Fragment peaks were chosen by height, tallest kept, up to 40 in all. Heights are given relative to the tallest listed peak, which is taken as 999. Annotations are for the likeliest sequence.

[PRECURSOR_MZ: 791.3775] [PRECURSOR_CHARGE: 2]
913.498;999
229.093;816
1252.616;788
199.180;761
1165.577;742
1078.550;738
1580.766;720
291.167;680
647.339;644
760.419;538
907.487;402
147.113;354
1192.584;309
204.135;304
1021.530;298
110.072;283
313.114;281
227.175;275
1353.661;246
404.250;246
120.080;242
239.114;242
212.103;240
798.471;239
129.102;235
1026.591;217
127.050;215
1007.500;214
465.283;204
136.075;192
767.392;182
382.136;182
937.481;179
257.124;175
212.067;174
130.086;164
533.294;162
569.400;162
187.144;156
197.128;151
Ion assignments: 147.113 = y1; 204.135 = y2; 291.167 = y3; 404.250 = y4; 533.294 = y5; 647.339 = y6; 760.419 = y7; 907.487 = y8; 1021.530 = y9; 1078.550 = y10; 1165.577 = y11; 1252.616 = y12; 1353.661 = y13; 229.093 = b2; 129.102 = y1-H2O; 130.086 = y1-NH3; 212.067 = b2-NH3; 313.114 = b3-NH3; 120.080 = F immonium
Possible peptides:
* [Carbamidomethyl]-NGTSSGNFLNELSGK, 60%

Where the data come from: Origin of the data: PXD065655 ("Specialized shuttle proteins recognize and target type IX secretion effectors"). The specimen is from Flavobacterium johnsoniae. Sample details: strain: CJ1827 (streptomycin-resistant derivative of ATCC 17061); material: cell lysate; medium: Casitone Yeast Extract (CYE); extract: anti-GFP co-immunoprecipitation after DSSO cross-linking. Proteolytic enzyme: trypsin. The instrument in this experiment was Q Exactive Plus. Multiply charged fragments may be listed at their singly charged m/z, since the data were charge-deconvoluted.